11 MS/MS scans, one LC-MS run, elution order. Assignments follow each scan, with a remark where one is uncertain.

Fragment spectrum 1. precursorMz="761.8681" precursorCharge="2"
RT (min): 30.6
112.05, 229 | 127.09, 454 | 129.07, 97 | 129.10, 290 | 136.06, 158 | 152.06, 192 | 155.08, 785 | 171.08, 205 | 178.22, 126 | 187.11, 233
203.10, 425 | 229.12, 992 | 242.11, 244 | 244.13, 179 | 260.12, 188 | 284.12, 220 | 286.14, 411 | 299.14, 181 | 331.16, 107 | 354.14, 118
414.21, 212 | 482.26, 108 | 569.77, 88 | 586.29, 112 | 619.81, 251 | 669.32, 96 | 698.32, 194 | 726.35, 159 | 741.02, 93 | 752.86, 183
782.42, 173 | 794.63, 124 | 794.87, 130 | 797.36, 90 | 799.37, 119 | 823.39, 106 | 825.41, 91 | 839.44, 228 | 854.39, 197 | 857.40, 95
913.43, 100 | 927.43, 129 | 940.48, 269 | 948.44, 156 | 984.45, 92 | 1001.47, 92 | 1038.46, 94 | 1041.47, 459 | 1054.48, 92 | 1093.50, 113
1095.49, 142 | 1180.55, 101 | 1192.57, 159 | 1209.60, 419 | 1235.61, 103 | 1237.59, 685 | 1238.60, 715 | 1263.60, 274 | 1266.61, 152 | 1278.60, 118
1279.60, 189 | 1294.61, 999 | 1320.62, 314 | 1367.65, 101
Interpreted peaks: none made
First choice: no peptide assigned

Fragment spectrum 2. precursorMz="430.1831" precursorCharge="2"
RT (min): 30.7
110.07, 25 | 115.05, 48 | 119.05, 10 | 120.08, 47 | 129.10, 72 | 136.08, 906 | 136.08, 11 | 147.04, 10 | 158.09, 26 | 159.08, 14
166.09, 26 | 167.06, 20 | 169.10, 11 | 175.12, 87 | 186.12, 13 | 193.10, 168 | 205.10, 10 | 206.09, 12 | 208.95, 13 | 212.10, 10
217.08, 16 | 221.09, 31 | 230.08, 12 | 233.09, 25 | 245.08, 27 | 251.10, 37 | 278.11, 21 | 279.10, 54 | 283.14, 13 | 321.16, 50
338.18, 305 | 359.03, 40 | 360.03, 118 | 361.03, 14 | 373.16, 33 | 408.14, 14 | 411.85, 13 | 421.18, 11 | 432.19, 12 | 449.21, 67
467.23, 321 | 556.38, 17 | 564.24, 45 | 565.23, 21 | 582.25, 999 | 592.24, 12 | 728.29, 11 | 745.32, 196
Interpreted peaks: none made
First choice: unassigned

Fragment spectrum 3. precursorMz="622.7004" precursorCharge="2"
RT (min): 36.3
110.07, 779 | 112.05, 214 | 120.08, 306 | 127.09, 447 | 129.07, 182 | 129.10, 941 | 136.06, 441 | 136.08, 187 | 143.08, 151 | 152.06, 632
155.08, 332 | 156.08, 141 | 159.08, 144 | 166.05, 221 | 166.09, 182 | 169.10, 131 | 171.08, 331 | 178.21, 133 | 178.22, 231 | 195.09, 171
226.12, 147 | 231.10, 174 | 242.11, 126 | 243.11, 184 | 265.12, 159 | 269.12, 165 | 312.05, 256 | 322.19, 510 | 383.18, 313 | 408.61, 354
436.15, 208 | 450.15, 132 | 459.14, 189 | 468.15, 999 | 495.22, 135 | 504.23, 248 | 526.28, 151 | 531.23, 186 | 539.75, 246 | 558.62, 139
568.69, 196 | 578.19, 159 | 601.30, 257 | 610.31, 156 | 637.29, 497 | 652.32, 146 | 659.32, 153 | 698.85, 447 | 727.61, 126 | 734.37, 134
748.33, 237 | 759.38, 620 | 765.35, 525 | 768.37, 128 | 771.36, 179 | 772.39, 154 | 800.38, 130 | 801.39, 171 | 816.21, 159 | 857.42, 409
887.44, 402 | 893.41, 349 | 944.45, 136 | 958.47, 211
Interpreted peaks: none made
First choice: unassigned

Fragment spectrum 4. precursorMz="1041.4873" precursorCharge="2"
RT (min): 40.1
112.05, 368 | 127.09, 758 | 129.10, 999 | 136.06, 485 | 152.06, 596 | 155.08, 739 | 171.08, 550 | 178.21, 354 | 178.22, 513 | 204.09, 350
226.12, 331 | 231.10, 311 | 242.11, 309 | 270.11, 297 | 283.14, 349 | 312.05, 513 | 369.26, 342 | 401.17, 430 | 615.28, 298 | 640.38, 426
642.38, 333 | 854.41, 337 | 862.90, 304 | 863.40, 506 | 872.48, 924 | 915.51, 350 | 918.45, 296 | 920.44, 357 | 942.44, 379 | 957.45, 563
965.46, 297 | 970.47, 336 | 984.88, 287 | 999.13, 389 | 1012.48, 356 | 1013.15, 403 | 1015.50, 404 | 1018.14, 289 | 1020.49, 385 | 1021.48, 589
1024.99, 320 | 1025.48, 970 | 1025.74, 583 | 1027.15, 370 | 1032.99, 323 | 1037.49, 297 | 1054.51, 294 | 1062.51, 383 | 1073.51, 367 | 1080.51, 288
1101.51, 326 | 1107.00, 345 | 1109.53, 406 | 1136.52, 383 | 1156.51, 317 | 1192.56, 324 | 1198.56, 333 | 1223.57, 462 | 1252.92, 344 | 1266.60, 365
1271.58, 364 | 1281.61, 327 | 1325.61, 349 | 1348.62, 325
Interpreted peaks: none made
First choice: unidentified

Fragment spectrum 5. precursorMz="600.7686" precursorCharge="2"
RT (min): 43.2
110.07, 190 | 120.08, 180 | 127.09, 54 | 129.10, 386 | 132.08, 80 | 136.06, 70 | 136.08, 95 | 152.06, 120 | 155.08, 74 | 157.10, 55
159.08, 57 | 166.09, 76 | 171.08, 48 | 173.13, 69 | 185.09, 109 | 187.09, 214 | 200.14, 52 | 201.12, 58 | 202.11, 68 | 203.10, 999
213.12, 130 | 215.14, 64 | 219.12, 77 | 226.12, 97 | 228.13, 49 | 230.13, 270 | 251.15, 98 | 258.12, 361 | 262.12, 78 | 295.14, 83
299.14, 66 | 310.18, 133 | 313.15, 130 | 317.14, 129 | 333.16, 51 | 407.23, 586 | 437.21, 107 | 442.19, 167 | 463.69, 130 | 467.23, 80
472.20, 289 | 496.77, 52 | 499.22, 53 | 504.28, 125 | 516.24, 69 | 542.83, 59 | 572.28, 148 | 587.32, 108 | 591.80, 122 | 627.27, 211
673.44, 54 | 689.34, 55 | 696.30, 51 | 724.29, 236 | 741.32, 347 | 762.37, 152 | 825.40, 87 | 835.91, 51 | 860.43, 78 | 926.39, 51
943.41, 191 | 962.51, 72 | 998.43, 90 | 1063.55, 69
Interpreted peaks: none made
First choice: no peptide assigned

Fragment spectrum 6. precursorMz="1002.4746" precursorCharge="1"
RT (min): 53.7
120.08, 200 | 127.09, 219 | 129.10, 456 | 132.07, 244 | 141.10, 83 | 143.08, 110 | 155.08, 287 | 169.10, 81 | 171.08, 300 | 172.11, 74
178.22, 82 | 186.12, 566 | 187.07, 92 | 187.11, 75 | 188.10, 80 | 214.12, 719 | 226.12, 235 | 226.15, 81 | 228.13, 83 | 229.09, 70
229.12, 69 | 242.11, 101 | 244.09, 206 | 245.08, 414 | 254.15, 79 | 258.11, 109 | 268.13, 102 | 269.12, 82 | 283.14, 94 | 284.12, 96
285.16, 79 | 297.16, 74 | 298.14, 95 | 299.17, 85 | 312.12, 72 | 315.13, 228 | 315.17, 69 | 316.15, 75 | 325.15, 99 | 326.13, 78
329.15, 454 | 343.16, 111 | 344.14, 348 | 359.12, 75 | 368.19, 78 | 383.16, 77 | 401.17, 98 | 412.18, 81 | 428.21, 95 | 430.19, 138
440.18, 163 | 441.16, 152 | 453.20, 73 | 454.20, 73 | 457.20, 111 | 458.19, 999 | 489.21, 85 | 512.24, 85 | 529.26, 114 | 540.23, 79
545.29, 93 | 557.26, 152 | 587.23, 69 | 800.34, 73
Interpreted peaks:
mz,ion
458.19,b4+
214.12,b2+
186.12,a2+
329.15,b3+
344.14,int. VDE
315.13,int. GGEA
244.09,int. GGE
557.26,b5+
430.19,a4+
529.26,a5+
343.16,int. EVGG
258.11,int. GEA
401.17,int. DEVG
428.21,y5-H2O+
545.29,y6+
540.23,b5-NH3+
326.13,int. VDE-H2O
800.34,b8+
First choice: NVDEVGGEAL 0.90
Cleavages seen: 5 of 9
Order taken from the database: N1-V2, G6-E8, A9-L10

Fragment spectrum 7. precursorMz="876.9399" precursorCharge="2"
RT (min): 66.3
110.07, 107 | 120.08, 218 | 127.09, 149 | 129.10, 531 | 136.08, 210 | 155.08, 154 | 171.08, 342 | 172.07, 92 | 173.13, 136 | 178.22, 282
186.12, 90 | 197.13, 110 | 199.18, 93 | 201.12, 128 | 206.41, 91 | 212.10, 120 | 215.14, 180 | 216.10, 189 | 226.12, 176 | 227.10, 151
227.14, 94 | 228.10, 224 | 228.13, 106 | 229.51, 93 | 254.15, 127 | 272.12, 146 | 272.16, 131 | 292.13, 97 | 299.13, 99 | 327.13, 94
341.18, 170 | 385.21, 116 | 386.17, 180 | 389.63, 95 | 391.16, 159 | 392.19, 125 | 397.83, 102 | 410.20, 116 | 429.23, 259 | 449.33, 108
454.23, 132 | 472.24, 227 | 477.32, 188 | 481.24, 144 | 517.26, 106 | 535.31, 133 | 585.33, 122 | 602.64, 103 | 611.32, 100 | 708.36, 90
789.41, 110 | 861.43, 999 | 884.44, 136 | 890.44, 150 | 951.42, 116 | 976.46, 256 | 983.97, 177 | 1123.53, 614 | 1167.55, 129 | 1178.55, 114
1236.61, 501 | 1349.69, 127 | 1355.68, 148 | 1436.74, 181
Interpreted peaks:
mz,ion
861.43,y8+
1123.53,y10+
129.10,y1-H2O+
1236.61,y11+
976.46,y9+
228.10,b3-H2O+
120.08,F immonium
1436.74,y13+
386.17,b5-H2O+
535.31,y5+
272.16,int. ASI
1349.69,y12+
254.15,int. ASI-H2O
517.26,b6+
299.13,b4-H2O+
327.13,int. DPN
First choice: ASSASILFDPNDSSTLK 0.90
Cleavages seen: 7 of 16
Order taken from the database: A1-A4, P10-D12, S13-K17

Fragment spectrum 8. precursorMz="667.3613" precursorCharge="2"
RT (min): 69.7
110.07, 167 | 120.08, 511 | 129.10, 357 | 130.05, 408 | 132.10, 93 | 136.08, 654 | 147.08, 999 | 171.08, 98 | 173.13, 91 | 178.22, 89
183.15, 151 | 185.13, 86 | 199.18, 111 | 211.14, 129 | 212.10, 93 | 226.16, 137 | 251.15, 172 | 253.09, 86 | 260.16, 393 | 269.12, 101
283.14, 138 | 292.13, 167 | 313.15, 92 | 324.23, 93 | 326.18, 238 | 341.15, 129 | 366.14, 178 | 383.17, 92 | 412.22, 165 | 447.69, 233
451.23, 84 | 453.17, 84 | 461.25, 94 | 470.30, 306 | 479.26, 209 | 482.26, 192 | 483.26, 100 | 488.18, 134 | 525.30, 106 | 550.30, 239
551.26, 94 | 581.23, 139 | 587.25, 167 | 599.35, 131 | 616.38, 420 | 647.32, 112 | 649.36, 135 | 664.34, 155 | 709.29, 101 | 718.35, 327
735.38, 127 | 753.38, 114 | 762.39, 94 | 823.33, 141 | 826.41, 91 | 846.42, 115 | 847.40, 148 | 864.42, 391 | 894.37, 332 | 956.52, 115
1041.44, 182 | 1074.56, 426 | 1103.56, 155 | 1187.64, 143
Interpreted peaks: none made
First choice: no peptide assigned

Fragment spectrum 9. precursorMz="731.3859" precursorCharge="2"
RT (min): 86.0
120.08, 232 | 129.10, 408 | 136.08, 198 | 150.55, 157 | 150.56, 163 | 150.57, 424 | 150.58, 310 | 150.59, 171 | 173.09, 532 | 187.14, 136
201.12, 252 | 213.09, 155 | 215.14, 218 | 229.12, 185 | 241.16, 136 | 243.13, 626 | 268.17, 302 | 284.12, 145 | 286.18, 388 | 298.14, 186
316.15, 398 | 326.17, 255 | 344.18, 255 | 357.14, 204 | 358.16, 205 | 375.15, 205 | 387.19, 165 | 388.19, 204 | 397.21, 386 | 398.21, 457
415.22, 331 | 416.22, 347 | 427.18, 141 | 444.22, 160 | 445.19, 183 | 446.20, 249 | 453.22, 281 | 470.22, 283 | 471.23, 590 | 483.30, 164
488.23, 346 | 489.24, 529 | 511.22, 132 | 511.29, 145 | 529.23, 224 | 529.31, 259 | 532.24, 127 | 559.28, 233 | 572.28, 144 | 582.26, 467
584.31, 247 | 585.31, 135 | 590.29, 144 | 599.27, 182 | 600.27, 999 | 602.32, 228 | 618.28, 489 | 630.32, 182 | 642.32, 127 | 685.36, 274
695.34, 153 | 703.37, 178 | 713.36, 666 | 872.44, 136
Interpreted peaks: none made
First choice: none found

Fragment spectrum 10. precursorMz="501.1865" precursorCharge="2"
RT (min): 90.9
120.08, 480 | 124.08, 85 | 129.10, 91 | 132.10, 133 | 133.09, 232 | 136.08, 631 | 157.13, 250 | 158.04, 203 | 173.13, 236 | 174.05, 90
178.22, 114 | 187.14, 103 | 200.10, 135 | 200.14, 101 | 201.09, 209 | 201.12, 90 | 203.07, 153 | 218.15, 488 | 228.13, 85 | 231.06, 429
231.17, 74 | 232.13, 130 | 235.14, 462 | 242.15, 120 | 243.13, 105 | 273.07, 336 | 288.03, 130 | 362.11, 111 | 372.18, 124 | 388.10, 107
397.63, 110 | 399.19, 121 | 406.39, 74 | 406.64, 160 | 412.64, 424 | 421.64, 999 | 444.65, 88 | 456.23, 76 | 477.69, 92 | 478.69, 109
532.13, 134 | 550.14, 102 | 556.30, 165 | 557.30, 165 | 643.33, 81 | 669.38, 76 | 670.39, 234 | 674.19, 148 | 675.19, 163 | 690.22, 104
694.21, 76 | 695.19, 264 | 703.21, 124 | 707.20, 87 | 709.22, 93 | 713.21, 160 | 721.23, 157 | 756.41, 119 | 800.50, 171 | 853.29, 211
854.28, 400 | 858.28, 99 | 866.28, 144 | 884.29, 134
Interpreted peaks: none made
First choice: not identified

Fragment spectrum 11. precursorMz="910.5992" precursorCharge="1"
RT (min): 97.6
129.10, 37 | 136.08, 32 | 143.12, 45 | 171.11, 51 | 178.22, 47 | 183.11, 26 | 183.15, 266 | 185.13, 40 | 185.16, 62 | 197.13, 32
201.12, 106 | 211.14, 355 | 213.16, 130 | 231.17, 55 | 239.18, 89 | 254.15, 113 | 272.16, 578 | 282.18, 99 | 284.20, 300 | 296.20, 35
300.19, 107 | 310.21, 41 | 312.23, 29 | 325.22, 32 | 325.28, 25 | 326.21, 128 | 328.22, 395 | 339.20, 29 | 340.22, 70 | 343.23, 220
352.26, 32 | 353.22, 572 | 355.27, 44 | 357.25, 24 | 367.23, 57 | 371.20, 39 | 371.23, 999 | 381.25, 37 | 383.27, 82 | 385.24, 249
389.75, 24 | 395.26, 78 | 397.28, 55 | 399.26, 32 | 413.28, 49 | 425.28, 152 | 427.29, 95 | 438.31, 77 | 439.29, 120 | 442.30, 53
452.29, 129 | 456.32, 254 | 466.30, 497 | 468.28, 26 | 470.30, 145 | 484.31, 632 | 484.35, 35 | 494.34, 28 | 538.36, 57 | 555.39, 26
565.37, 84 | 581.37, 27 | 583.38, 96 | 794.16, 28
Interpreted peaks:
mz,ion
371.23,b4+
484.31,b5+
272.16,b3+
353.22,b4-H2O+
466.30,b5-H2O+
328.22,y3+
211.14,int. PI
284.20,int. LAV
183.15,int. PI-CO
456.32,a5+
343.23,a4+
213.16,y2-H2O+
201.12,b2+
583.38,b6+
427.29,y4+
565.37,b6-H2O+
383.27,int. AVLV
397.28,int. LAVL
231.17,y2+
171.11,int. AV
143.12,int. AV-CO
310.21,y3-H2O+
185.13,int. LA
197.13,int. VP
312.23,int. VLV
555.39,a6+
First choice: SLAVLVPIV 0.95
Cleavages seen: 6 of 8
Order taken from the database: S1-L2, I8-V9

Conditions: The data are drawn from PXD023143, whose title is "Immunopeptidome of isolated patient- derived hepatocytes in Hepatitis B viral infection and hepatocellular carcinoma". The sample was obtained from Homo sapiens. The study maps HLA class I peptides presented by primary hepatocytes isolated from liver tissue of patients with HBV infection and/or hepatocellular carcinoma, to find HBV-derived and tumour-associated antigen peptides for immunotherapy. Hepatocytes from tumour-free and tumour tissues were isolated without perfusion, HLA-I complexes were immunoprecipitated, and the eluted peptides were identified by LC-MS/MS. Experimental condition: extract: HLA-I bound peptides (immunoprecipitation). These peptides were analyzed without prior protease digestion. Note that the data were acquired on Orbitrap Fusion Lumos with HCD fragmentation.